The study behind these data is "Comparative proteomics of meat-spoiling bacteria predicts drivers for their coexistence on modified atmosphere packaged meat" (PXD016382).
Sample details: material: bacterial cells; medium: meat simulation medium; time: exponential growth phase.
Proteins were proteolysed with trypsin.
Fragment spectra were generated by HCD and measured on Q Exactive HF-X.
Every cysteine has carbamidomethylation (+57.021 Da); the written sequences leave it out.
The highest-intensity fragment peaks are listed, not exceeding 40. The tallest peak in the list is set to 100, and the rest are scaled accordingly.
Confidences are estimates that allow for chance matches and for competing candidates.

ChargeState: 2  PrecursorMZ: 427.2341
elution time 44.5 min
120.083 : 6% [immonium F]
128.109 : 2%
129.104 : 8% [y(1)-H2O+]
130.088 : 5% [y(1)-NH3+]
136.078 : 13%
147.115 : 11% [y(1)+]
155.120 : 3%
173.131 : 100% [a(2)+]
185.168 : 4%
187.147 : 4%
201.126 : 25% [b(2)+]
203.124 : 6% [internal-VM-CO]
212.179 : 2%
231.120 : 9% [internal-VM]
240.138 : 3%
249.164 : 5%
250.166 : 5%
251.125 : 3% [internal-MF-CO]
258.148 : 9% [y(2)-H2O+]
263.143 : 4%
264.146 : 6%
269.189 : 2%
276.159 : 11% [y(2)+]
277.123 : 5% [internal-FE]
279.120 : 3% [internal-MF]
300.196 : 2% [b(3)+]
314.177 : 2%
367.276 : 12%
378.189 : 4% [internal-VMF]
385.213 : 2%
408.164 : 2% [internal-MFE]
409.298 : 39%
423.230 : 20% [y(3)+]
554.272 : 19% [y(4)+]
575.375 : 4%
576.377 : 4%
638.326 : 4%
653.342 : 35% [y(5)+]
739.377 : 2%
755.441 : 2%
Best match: SLVMFEK (confidence 99%)
Theoretical neutral mass: 852.4415 Da; Bonds covered: 5 of 6; Measured neutral mass: 852.454 Da; Order not shown by the fragments: S1-L2